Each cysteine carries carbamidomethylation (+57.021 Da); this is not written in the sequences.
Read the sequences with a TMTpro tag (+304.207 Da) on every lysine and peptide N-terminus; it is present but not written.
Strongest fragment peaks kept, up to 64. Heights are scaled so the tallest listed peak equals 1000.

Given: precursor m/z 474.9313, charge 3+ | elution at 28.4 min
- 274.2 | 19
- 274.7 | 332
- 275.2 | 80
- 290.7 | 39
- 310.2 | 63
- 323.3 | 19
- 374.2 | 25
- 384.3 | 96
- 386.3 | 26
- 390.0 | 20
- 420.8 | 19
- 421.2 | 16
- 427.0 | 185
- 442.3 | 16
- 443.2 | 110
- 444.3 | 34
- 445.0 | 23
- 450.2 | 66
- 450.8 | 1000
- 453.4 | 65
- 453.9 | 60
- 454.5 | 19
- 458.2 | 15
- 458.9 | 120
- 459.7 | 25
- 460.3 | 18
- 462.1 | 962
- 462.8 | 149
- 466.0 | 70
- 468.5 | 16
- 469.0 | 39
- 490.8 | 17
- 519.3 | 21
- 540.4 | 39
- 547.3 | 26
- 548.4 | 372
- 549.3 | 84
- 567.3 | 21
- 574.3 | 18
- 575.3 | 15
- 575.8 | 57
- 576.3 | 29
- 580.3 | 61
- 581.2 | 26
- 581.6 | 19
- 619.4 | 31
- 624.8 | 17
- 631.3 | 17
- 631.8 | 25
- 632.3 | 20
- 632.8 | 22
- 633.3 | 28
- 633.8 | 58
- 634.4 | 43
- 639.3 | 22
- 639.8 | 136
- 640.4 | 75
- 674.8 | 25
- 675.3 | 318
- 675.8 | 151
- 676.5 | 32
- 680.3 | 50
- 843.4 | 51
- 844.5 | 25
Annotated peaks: 443.2 -> y4, 580.3 -> y5, 843.4 -> b4, 680.3 -> b3, 290.7 -> y5^2+, 444.3 -> y4 M+1, 386.3 -> y3, 581.2 -> y5 M+1, 844.5 -> b4 M+1, 567.3 -> b2, 519.3 -> b6^2+
Hits:
- VYLYHGPNR | 90%
Elemental formula: C60[13C]7H100N16[15N]2O16
Precursor mass error: -1.4 ppm
Bond coverage: 5 of 8
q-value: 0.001
From protein: Transcription termination factor 2 (TTF2, Q9UNY4)
Position in protein: 671-679
Measured neutral mass: 1421.772 Da

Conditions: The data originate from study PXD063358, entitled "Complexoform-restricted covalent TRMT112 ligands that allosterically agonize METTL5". organism=Homo sapiens. Chemical proteomic (activity-based protein profiling) study of bicyclopyrrolidine acrylamide stereoprobes to find proteins they engage stereoselectively in human cancer cells, leading to a TRMT112 ligand that acts only in the METTL5 complex. These runs are fractions of one TMT multiplex from protein-directed ABPP in Ramos cells pretreated with non-alkyne competitors or DMSO and then with stereomatched alkyne probes. Experimental condition: strain: Ramos; material: cells; extract: streptavidin enrichment of probe-labelled proteins (protein-directed ABPP); method: TMT multiplex, MS3, Orbitrap; multiplexed conditions: DMSO or competitors FWG-1A, FWG-1B, FWG-2A, FWG-2B (50 µM, 3 h) followed by alkyne probes FWG-3A, FWG-3B, FWG-4A, FWG-4B (10 µM, 1 h); fraction: 10. The protease here was trypsin. The fragments were produced by CID. MS2 resolution: low (0.5 m/z tolerance).